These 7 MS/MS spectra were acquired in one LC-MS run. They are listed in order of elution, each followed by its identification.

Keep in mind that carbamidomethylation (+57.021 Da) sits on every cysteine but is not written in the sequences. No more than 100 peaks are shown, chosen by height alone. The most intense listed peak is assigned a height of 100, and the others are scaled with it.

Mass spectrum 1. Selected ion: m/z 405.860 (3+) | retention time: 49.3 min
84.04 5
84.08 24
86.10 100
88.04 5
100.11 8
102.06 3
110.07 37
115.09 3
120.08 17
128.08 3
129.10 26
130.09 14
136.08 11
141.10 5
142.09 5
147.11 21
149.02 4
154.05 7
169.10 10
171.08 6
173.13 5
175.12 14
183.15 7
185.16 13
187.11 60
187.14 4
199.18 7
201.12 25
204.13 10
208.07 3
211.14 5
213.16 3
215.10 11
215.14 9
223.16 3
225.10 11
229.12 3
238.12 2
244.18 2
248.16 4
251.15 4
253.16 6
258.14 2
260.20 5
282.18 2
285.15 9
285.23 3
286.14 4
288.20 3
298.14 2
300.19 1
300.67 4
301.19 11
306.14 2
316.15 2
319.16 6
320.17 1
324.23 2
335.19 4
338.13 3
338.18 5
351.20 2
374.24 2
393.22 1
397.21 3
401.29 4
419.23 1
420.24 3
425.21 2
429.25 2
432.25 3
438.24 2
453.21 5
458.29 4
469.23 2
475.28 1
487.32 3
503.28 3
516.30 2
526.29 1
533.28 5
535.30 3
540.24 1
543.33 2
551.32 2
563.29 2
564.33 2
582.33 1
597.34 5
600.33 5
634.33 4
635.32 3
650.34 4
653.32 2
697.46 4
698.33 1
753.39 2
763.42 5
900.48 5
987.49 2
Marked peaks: 84.08 = imm. K-NH3, 86.10 = imm. L/I, 88.04 = imm. D, 110.07 = imm. H, 129.10 = y1-H2O+, 130.09 = y1-NH3+, 147.11 = y1+, 171.08 = b2-CH4SO+, 187.11 = y2-NH3+, 204.13 = y2+, 298.14 = internal IDS-H2O, 301.19 = y3+, 316.15 = internal IDS, 320.17 = internal SLH-H2O, 338.18 = internal SLH, 420.24 = y4-H2O+, 438.24 = y4+, 453.21 = internal DSLH, 551.32 = y5+, 753.39 = y7+
Top hit: SM[+15.9949]DIDSLHPGK (prob. 99%)
Chemical formula: C50H82N14O19S; From protein: Hexokinase (Q26609); Observed mass: 1214.558 Da; Residues whose order the peaks leave open: S1-I4, D5-S6

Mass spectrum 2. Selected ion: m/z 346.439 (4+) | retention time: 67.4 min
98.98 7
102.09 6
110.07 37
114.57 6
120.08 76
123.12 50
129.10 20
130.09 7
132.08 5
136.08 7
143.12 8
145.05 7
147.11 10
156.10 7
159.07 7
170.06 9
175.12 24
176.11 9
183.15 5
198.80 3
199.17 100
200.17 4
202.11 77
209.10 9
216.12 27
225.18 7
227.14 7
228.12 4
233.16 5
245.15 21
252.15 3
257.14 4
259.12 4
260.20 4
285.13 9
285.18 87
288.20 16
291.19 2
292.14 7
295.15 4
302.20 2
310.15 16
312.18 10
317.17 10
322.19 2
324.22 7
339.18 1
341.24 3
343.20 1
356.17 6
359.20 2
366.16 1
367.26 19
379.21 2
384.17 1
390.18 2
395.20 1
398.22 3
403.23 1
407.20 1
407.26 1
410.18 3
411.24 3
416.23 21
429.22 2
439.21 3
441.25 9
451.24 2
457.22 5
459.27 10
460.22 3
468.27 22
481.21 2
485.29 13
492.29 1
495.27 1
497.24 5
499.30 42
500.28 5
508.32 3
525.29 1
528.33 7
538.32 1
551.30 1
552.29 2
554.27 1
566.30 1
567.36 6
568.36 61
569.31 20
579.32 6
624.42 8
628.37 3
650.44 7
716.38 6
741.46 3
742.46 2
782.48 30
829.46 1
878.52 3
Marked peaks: 110.07 = imm. H, 120.08 = imm. F, 175.12 = y1+, 292.14 = b3-H2O+, 295.15 = y2-NH3+, 310.15 = b3+, 312.18 = y2+, 356.17 = internal AHF, 395.20 = internal TGVH, 411.24 = y3+, 429.22 = a4+, 439.21 = b4-H2O+, 451.24 = y4-NH3+, 457.22 = b4+, 468.27 = y4+, 495.27 = internal HFPL, 551.30 = y5-H2O+, 552.29 = y5-NH3+, 554.27 = b5+, 569.31 = y5+, 716.38 = y6+, 829.46 = y7+
Top hit: TAHFPLFTGVHR (prob. 99%)
Chemical formula: C65H95N19O15; Observed mass: 1381.727 Da; Residues whose order the peaks leave open: T1-H3

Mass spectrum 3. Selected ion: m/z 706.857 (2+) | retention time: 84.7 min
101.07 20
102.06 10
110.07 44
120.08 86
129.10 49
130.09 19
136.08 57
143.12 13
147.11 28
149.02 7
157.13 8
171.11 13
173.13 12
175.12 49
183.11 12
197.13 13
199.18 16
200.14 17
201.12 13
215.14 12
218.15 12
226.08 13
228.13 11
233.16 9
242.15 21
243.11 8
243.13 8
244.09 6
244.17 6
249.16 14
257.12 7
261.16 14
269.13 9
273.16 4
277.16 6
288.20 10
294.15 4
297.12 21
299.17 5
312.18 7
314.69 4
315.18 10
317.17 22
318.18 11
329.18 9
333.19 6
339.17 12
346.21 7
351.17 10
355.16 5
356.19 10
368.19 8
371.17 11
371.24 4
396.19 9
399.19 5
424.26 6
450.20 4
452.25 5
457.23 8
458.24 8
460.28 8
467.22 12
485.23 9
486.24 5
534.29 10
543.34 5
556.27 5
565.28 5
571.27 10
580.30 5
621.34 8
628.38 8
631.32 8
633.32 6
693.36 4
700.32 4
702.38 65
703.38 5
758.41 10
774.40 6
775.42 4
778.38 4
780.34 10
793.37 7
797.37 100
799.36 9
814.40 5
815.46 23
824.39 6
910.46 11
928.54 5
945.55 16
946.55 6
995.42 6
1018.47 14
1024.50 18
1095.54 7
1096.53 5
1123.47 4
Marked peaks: 101.07 = imm. Q, 102.06 = imm. E, 110.07 = imm. H, 120.08 = imm. F, 143.12 = a2+, 171.11 = b2+, 175.12 = y1+, 299.17 = internal ANL, 312.18 = y2+, 355.16 = internal PEQ, 399.19 = y6++, 571.27 = y4+, 700.32 = y5+, 780.34 = y6-NH3+, 797.37 = y6+, 910.46 = y7+, 1024.50 = y8+, 1095.54 = y9+
Top hit: LGFANLPEQMHR (prob. 99%)
Chemical formula: C62H97N19O17S; From protein: Septin (S5XLH6); Observed mass: 1411.699 Da; Residues whose order the peaks leave open: L1-G2, Q9-M10

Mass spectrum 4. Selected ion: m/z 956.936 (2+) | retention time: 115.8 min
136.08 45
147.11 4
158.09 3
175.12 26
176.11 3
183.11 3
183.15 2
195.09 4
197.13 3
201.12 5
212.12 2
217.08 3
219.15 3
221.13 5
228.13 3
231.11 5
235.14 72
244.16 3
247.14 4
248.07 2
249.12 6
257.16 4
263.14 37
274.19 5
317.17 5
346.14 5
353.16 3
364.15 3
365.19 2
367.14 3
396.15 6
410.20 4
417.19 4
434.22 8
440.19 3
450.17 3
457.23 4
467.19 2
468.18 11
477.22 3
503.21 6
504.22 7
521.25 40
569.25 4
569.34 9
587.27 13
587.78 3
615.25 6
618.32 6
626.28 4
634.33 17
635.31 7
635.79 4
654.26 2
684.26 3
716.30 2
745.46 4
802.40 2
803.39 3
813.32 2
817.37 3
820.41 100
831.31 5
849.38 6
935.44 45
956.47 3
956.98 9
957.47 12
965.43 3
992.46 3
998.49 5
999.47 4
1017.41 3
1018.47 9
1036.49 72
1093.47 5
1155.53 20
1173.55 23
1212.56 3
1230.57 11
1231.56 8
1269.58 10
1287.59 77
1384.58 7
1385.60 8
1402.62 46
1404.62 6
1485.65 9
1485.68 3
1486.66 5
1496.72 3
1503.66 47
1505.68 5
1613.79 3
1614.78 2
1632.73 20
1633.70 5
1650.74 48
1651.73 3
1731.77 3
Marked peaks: 136.08 = imm. Y, 158.09 = y1-NH3+, 175.12 = y1+, 183.11 = internal IS-H2O, 195.09 = internal GH, 201.12 = internal IS, 217.08 = internal TD, 219.15 = internal VF-CO, 221.13 = internal FT-CO, 231.11 = internal FT-H2O, 235.14 = a2+, 247.14 = internal VF, 248.07 = internal SC, 249.12 = internal FT, 257.16 = y2-NH3+, 263.14 = b2+, 274.19 = y2+, 346.14 = internal FTD-H2O, 353.16 = internal GGHT, 364.15 = internal FTD, 367.14 = internal DGGH, 410.20 = b3+, 417.19 = y3-NH3+, 434.22 = y3+, 504.22 = y4-NH3+, 521.25 = y4+, 626.28 = b5+, 634.33 = y5+, 802.40 = y6-H2O+, 820.41 = y6+, 935.44 = y7+, 1018.47 = y8-H2O+, 1036.49 = y8+, 1093.47 = b10+, 1155.53 = y9-H2O+, 1173.55 = y9+, 1212.56 = y10-H2O+, 1230.57 = y10+, 1269.58 = y11-H2O+, 1287.59 = y11+, 1385.60 = y12-NH3+, 1402.62 = y12+, 1485.65 = y13-H2O+, 1486.66 = y13-H2O+ isotope, 1503.66 = y13+, 1632.73 = y14-H2O+, 1633.70 = y14-NH3+, 1650.74 = y14+, 1651.73 = y14+ isotope
Top hit: YVFTDGGHTDWISCVR (prob. 99%)
Chemical formula: C85H121N23O26S; Observed mass: 1911.857 Da; Residues whose order the peaks leave open: Y1-V2

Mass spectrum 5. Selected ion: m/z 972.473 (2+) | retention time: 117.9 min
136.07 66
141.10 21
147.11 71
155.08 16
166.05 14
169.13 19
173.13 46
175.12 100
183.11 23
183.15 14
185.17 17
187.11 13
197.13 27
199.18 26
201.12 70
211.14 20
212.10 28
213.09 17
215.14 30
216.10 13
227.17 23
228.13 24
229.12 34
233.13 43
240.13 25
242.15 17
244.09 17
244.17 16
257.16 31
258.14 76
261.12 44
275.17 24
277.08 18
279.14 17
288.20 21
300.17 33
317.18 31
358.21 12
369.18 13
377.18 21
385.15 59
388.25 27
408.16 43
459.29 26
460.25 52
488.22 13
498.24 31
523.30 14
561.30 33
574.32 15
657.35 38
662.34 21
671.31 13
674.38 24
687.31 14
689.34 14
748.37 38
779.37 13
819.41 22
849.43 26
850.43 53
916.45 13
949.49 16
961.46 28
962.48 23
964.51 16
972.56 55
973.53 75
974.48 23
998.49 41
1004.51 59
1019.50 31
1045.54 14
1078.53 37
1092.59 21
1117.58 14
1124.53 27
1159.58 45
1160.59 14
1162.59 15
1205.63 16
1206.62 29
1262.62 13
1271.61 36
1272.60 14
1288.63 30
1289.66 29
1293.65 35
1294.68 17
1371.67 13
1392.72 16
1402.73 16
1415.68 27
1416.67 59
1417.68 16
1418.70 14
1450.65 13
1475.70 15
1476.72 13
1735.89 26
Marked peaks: 136.07 = imm. Y, 147.11 = y1+, 257.16 = y2-H2O+, 258.14 = y2-NH3+, 275.17 = y2+, 388.25 = y3+, 459.29 = y4+, 488.22 = b5-CH4SO+, 498.24 = b9++, 574.32 = y5+, 949.49 = y8+, 1078.53 = y9+, 1206.62 = y10+, 1293.65 = y11+, 1392.72 = y12+, 1735.89 = y15-CH4SO+
Top hit: GSPYM[+15.9949]VSKEDFLDALQK (prob. 99%)
Chemical formula: C86H134N20O29S; From protein: Inorganic pyrophosphatase (A0A3Q0KVG2); Observed mass: 1942.931 Da; Residues whose order the peaks leave open: G1-M5, D10-L12

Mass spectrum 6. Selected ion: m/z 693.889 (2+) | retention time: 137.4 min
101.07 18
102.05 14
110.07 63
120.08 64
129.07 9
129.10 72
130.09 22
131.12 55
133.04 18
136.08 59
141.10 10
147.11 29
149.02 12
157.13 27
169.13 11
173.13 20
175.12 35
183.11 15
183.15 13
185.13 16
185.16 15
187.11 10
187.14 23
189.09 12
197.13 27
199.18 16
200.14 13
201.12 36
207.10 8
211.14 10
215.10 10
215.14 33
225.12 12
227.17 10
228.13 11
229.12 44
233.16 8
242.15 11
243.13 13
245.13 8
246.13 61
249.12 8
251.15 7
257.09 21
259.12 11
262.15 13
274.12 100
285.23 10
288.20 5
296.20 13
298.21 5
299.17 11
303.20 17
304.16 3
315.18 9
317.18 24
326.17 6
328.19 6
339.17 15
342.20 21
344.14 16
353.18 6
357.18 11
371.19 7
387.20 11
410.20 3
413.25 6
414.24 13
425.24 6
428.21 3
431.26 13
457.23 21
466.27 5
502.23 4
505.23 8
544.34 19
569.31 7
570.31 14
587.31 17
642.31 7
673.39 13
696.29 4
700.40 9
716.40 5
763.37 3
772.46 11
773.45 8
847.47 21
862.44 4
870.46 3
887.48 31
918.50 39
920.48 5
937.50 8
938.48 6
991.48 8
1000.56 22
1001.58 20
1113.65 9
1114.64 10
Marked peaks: 101.07 = imm. Q, 102.05 = imm. E, 129.10 = y1-H2O+, 130.09 = y1-NH3+, 133.04 = imm. C(cam), 147.11 = y1+, 246.13 = a2+, 274.12 = b2+, 299.17 = internal LQG, 303.20 = y3+, 328.19 = y6-H2O++, 342.20 = internal ILD, 344.14 = internal DVE, 353.18 = internal ELQ-H2O, 371.19 = internal ELQ, 387.20 = b3+, 414.24 = y4-NH3+, 428.21 = internal ELQG, 431.26 = y4+, 457.23 = internal LDVE, 502.23 = internal CILD, 544.34 = y5+, 673.39 = y6+, 772.46 = y7+, 870.46 = y8-NH3+, 887.48 = y8+, 1000.56 = y9+, 1113.65 = y10+
Top hit: ICILDVELQGVK (prob. 99%)
Chemical formula: C61H107N15O19S; From protein: guanylate kinase (A0A5K4F2K4); Observed mass: 1385.763 Da; Residues whose order the peaks leave open: I1-C2, G10-V11

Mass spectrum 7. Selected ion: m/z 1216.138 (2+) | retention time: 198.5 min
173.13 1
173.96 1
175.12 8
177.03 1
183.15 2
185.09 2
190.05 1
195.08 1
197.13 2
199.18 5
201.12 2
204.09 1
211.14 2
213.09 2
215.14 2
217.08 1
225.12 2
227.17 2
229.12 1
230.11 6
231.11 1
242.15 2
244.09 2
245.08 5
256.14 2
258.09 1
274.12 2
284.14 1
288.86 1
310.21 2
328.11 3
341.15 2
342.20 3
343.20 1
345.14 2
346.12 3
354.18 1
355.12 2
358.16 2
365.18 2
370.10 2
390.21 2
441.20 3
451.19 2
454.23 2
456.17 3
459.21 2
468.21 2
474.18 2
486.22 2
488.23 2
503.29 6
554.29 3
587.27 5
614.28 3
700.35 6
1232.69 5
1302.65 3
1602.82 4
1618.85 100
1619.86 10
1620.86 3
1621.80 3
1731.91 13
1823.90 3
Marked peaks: 175.12 = y1+, 183.15 = internal LP-CO, 185.09 = internal PS, 197.13 = internal LT-H2O, 199.18 = a2+, 201.12 = internal ID-CO, 211.14 = internal LP, 215.14 = internal LT, 217.08 = internal DE-CO, 227.17 = b2+, 229.12 = internal ID, 230.11 = internal TQ, 231.11 = internal TQ isotope, 242.15 = internal QL, 245.08 = internal DE, 328.11 = internal DET-H2O, 342.20 = b3+, 343.20 = internal TQL, 346.12 = internal DET, 358.16 = internal IDE, 390.21 = y3+, 459.21 = internal IDET, 474.18 = internal DETQ, 503.29 = y4+, 554.29 = b5-H2O+, 700.35 = b6+, 1232.69 = y10+, 1618.85 = y14+, 1619.86 = y14+ isotope, 1620.86 = y14+ 2nd isotope, 1731.91 = y15+
Top hit: LIDETQLPSSDELFNIILTNR (prob. 90%)
Chemical formula: C107H175N27O37; From protein: Fascin, putative (C4QKQ7); Observed mass: 2430.261 Da; Residues whose order the peaks leave open: E4-Q6, P8-D11, E12-I17, T19-N20

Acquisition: The sample was prepared from Schistosoma mansoni. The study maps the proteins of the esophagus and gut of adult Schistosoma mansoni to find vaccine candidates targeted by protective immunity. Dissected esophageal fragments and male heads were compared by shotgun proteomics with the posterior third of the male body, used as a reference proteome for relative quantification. The sample: material: male head; time: adult, 45 days after mouse infection; sex: male. For digestion, trypsin was used.